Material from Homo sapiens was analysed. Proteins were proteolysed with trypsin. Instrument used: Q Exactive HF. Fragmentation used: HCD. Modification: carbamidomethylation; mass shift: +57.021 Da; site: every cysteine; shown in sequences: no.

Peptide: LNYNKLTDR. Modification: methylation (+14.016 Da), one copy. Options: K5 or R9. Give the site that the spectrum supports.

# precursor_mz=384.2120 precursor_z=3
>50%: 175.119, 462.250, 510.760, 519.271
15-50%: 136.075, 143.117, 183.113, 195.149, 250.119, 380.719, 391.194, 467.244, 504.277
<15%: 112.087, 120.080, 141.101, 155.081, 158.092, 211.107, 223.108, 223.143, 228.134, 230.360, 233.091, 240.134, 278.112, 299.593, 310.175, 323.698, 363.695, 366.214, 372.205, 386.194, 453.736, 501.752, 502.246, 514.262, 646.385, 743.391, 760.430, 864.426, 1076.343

K5 accounts for y1 at 175.119 and y4 at 504.277, which R9 cannot do. Site assignment: K5 (LNYNK[+14.0157]LTDR).

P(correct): 90%
Ion assignments:
  519.271 y8²⁺
  175.119 y1
  510.760 y8-NH3²⁺
  462.250 y7²⁺
  504.277 y4
  391.194 b3
  380.719 b6²⁺
  136.075 imm(Y)
  250.119 int NY-CO
  646.385 y5
  323.698 y5²⁺
  760.430 b6
  211.107 b2-NH3
  278.112 int NY
  372.205 b6-NH3²⁺
  158.092 y1-NH3
  228.134 b2
  453.736 y7-NH3²⁺
  112.087 imm(R-NH3)